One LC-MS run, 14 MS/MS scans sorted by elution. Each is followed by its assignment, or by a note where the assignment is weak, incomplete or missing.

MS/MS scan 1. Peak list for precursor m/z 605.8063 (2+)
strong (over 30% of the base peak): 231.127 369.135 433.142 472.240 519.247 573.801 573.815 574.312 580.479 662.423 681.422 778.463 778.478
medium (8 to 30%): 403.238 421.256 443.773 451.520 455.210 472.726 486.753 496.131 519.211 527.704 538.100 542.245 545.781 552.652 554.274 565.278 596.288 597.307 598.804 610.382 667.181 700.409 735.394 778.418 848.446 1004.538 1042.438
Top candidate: (ac)-M(ox)NEPAKHRLG
How sure: good
Alternative assignments: none close
Matched peaks:
573.801 precursor-CH4SO++
778.463 y_7
681.422 y_6
433.142 b_3
1004.538 y_9-NH3
610.382 y_5

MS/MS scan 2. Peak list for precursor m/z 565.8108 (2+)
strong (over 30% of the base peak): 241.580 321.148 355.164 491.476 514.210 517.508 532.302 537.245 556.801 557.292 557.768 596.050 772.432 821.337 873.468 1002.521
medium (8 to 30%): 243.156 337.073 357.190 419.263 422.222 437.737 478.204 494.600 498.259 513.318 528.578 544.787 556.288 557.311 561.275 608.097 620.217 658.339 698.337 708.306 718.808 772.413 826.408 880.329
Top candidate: KETPQEIASK
How sure: good
Alternative assignments: none close
Matched peaks:
557.292 precursor-NH3++
873.468 y_8
556.801 precursor-H2O++
1002.521 y_9
355.164 int PQE
772.413 y_7
658.339 y_6-NH3

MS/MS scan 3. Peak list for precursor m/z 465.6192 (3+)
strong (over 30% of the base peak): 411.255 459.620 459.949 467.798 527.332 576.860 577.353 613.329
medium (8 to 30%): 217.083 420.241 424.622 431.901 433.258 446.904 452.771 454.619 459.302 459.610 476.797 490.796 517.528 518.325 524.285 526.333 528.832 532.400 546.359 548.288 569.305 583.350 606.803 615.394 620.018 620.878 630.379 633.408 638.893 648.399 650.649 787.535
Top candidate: EIVHEGKKIKLT
How sure: good
Alternative assignments: none close
Matched peaks:
576.860 y_10++
459.949 precursor-NH3+++
527.332 y_9++
787.535 y_7
459.610 precursor-H2O+++
633.408 y_11++
518.325 y_9-H2O++

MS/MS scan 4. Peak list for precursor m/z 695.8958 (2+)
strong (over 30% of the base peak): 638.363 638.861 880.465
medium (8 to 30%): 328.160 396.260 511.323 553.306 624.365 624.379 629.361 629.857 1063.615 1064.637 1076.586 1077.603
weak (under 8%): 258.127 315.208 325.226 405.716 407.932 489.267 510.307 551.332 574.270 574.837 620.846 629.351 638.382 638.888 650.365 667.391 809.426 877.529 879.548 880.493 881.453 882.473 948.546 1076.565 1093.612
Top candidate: GAQAPKGAQAPVKAP
How sure: firm
Alternative assignments: none close
Matched peaks:
638.363 b_14++
880.465 b_10
1076.586 b_12
629.857 b_14-NH3++
553.306 b_6
1063.615 y_11
328.160 b_4
396.260 y_4-H2O
511.323 y_5
629.361 b_14-H2O++
489.267 b_11++
809.426 b_9
315.208 y_3
667.391 y_14++
325.226 int PVK

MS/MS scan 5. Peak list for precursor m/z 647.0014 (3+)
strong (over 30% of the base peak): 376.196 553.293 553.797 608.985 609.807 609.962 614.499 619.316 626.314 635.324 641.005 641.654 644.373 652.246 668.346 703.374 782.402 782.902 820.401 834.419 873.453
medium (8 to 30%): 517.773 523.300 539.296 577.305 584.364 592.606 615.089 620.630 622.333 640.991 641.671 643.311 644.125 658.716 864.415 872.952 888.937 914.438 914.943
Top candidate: GHSLKSSLSHAMVIDSRN
How sure: good
Alternative assignments: none close
Matched peaks:
553.797 b_11++ isotope
553.293 b_11++
376.196 y_3
703.374 y_6
834.419 y_7
668.346 b_13++
782.402 b_15++
609.807 b_12-H2O++
517.773 b_10++
640.991 precursor-H2O+++
523.300 b_5
872.952 y_16++

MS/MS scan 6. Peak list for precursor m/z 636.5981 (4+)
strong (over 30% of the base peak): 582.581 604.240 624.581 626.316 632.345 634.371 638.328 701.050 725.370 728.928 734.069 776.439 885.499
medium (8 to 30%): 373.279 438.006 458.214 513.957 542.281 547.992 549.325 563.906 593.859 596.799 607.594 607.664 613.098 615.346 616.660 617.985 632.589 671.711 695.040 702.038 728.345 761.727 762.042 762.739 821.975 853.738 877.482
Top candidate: SEKVAQMQGQSKIVQERQDLLK
How sure: tentative
Alternative assignments: none close
Matched peaks:
582.581 y_20++++
776.439 y_20+++
632.345 precursor-NH3++++
728.928 y_12++
626.316 b_6-NH3
885.499 y_15++
373.279 y_3

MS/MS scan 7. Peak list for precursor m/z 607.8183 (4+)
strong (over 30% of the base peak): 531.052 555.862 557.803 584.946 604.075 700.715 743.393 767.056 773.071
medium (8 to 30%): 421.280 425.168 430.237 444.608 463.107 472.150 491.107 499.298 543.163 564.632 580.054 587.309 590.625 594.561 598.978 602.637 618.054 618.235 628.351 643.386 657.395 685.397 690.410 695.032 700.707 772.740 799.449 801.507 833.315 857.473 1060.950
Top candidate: (ac)-ASGADSKGDDLSTAILKQKNRPN
How sure: good
Alternative assignments: none close
Matched peaks:
743.393 y_21+++
499.298 y_8++
628.351 y_5
700.707 y_19+++
685.397 y_12++
799.449 y_14++

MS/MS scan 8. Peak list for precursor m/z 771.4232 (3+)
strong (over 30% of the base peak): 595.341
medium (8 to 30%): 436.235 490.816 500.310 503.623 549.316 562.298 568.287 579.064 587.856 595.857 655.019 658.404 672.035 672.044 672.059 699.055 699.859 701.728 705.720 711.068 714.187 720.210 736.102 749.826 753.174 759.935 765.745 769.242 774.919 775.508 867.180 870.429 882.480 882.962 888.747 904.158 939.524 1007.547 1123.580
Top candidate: AQVHLKSPFDPDNKRVKGIY
How sure: good
Alternative assignments: none close
Matched peaks:
595.341 y_10++
549.316 b_5
562.298 b_10++
765.745 precursor-NH3+++
436.235 b_4
672.035 y_17+++
774.919 y_13++
1007.547 y_17++
882.480 y_15++
1123.580 b_10

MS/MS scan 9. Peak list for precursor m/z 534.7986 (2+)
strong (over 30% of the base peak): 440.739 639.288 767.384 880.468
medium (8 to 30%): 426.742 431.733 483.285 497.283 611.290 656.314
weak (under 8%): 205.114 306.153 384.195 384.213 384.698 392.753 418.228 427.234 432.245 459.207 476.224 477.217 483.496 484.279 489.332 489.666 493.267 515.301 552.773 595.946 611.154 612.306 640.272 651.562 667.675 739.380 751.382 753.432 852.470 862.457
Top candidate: GRDFYKILG
How sure: firm
Alternative assignments: none close
Matched peaks:
767.384 b_6
639.288 b_5
440.739 b_7++
880.468 b_7
497.283 b_8++
431.733 b_7-H2O++
611.290 a_5
852.470 a_7
476.224 b_4
384.195 b_6++
862.457 b_7-H2O

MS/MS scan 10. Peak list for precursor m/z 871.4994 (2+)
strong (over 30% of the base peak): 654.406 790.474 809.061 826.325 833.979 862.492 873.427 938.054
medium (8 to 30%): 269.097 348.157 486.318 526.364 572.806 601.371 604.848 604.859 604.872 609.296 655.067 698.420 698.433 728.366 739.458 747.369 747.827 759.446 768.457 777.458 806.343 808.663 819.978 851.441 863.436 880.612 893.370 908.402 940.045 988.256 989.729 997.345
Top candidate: YPSSPPVVNTVKGKVLG
How sure: good
Alternative assignments: none close
Matched peaks:
833.979 b_16++
862.492 precursor-H2O++
654.406 y_13++
348.157 b_3
728.366 b_7

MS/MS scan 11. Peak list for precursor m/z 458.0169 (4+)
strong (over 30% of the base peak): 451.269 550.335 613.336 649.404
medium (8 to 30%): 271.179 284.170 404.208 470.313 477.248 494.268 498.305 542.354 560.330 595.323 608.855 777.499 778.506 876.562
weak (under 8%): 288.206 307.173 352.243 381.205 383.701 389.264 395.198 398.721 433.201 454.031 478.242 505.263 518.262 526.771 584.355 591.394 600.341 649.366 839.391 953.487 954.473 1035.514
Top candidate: RAKPPRAVDGATTRPVH
How sure: fair
Alternative assignments: none close
Matched peaks:
550.335 b_5
778.506 b_7 isotope
777.499 b_7
477.248 y_9++
876.562 b_8
560.330 b_11++
518.262 y_10-NH3++
953.487 y_9
526.771 y_10++
1035.514 y_10-NH3

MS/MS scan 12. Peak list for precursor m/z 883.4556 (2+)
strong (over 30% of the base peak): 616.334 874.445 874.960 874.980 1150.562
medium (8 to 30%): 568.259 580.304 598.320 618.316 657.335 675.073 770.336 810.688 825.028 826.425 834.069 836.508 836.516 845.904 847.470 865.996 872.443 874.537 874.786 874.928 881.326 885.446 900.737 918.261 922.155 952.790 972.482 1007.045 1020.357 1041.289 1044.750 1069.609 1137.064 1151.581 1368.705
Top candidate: EKSGLTPNDVDVIELH
How sure: tentative
Alternative assignments: none close
Matched peaks:
874.445 precursor-H2O++
1150.562 y_10
616.334 b_6
598.320 b_6-H2O
1368.705 b_13
874.928 precursor-NH3++

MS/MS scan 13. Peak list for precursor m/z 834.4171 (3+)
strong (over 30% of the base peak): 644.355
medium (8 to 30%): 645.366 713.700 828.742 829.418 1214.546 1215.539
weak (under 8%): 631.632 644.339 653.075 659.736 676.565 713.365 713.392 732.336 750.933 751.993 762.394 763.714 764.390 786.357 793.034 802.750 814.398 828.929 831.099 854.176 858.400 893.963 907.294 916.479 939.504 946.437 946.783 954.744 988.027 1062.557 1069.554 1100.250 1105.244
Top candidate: DTFPTFKFDDPKFEVIDKPQS
How sure: tentative
Alternative assignments: none close
Matched peaks:
644.355 y_11++
1214.546 b_10
828.742 precursor-NH3+++
762.394 y_19+++
1062.557 y_9
858.400 b_14++
1069.554 y_18++

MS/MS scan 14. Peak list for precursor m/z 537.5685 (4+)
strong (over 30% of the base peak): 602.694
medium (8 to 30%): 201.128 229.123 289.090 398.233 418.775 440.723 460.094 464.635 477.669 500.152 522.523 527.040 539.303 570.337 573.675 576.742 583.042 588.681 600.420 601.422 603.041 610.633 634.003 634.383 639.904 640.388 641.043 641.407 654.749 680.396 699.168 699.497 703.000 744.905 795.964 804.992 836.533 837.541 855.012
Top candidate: DIIPTDTIKNTVHVLAKLR
How sure: good
Alternative assignments: none close
Matched peaks:
602.694 y_16+++
699.497 y_6
855.012 y_15++
640.388 y_17+++
600.420 y_5
639.904 y_11++
570.337 y_15+++
464.635 y_12+++
418.775 y_7++
836.533 y_7
795.964 y_14-NH3++

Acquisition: Derived from Mus musculus. Protease digestion: not performed. Acquisition was done on timsTOF HT.